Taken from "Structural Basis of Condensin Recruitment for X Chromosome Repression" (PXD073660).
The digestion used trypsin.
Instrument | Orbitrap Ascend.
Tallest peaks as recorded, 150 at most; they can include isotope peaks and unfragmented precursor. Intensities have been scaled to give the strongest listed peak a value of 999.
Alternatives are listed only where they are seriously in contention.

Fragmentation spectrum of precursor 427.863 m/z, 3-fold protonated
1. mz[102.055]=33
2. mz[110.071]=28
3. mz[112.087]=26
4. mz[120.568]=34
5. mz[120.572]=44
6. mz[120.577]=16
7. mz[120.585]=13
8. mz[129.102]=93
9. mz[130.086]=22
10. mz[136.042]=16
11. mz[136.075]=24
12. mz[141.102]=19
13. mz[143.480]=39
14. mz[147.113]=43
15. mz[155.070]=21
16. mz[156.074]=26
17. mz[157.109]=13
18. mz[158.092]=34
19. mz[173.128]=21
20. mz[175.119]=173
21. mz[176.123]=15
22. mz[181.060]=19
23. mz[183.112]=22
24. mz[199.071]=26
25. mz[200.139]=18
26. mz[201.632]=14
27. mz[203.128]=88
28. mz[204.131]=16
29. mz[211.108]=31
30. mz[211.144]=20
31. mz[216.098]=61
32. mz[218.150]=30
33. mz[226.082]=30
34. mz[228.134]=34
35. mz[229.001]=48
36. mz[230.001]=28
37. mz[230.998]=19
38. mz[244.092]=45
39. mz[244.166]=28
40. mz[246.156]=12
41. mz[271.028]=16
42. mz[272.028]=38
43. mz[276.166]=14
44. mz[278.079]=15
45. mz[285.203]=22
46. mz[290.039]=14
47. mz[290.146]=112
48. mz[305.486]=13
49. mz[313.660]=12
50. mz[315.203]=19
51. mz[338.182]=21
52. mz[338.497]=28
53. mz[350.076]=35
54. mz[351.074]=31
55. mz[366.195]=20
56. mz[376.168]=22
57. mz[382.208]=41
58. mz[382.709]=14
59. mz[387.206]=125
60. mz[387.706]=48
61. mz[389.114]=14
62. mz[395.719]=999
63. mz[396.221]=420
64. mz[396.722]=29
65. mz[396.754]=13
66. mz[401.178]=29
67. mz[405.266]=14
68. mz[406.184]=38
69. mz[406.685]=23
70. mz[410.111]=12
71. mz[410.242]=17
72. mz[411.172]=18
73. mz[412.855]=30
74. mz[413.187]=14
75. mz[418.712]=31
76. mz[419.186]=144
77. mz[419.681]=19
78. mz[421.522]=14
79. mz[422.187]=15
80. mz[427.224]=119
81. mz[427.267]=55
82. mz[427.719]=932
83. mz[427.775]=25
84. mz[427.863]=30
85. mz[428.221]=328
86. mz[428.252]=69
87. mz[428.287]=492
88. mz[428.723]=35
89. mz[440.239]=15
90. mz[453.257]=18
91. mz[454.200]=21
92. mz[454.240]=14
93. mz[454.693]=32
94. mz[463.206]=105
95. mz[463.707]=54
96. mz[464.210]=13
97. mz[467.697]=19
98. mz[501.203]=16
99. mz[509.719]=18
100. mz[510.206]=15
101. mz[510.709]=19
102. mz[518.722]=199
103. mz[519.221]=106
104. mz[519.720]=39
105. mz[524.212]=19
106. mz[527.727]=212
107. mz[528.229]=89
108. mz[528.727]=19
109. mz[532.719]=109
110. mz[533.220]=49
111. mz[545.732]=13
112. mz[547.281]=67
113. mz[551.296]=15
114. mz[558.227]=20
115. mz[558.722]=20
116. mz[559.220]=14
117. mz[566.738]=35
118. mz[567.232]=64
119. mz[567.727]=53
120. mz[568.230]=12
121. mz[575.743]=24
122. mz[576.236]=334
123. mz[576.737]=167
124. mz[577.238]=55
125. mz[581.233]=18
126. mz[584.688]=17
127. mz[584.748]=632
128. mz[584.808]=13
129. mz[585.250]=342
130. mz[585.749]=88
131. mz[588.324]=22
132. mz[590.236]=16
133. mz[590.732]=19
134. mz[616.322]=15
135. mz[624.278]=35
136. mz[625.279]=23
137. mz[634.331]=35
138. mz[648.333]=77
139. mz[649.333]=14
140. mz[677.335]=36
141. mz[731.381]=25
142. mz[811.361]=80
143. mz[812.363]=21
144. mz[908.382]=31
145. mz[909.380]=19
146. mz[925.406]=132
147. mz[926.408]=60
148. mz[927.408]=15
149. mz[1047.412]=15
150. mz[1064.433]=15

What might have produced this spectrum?
INENM(diox)TKEDR
Probability: 0.90

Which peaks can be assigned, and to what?
584.748: y9(2+)
585.250: y9(2+) 13C
576.236: y9-17(2+)
527.727: y8(2+)
518.722: y8-18(2+)
175.119: y1
576.737: y9-17(2+) 13C
419.186: y3
925.406: y7
290.146: y2
519.221: y8-18(2+) 13C
463.206: y7(2+)
528.229: y8(2+) 13C
585.749: y9(2+) 13C2
811.361: y6
648.333: y5
547.281: y4
216.098: internal-NE-28
926.408: y7 13C
577.238: y9-17(2+) 13C2
463.707: y7(2+) 13C
244.092: internal-NE
519.720: y8-18(2+) 13C2
406.184: y6(2+)
158.092: y1-17
228.134: b2
102.055: E immonium
454.693: y7-17(2+)
211.108: b2-17
908.382: y7-17
226.082: internal-NE-18
427.863: prec(3+)
401.178: y3-18
112.087: R-17 immonium
575.743: y9-18(2+)
406.685: y6(2+) 13C
812.363: y6 13C
909.380: y7-17 13C
528.727: y8(2+) 13C2
200.139: a2
422.187: prec-17(3+)
176.123: y1 13C
927.408: y7 13C2
278.079: internal-NM(diox)
649.333: y5 13C
464.210: y7(2+) 13C2
157.109: y1-18

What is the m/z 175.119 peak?
Peak m/z 175.119 -> y1: the last residue (R), charge 1+.